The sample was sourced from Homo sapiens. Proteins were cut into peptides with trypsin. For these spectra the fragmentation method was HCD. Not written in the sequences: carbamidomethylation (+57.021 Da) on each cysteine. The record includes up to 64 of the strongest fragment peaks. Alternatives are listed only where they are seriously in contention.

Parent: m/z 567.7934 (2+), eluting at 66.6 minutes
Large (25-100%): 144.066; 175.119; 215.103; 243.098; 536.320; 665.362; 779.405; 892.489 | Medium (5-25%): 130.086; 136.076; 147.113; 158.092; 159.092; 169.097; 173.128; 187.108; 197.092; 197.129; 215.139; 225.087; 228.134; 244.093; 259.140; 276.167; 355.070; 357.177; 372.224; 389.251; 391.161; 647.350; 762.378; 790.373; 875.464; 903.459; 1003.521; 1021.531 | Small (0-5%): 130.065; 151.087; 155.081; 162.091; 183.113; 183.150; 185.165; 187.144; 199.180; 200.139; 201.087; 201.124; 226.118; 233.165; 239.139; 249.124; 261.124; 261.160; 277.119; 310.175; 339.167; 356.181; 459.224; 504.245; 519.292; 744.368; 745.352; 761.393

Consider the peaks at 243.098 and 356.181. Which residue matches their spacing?
Observed 113.083, residue mass 113.084, matched to leucine or isoleucine (L/I).

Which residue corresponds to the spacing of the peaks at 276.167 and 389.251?
The match is leucine or isoleucine (L/I): gap 113.084, residue mass 113.084.

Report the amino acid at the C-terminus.
R, that is, arginine.

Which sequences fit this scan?
[Acetyl]-AELNEFLTR
Match confidence: 99%

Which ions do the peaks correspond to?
[(158.092, "y1-NH3"), (175.119, "y1"), (187.144, "internal-LT-CO"), (197.129, "internal-LT-H2O"), (200.139, "internal-LN-CO"), (215.103, "a2"), (215.139, "internal-LT"), (225.087, "b2-H2O"), (228.134, "internal-LN"), (233.165, "internal-FL-CO"), (243.098, "b2"), (244.093, "internal-NE"), (249.124, "internal-EF-CO"), (259.140, "y2-NH3"), (261.160, "internal-FL"), (276.167, "y2"), (277.119, "internal-EF"), (339.167, "internal-ELN-H2O"), (356.181, "b3"), (357.177, "internal-ELN"), (372.224, "y3-NH3"), (389.251, "y3"), (391.161, "internal-NEF"), (504.245, "internal-LNEF"), (519.292, "y4-NH3"), (536.320, "y4"), (647.350, "y5-H2O"), (665.362, "y5"), (761.393, "y6-H2O"), (762.378, "y6-NH3"), (779.405, "y6"), (875.464, "y7-NH3"), (892.489, "y7"), (1003.521, "y8-H2O"), (1021.531, "y8")]

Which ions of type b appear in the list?
b2 and b3.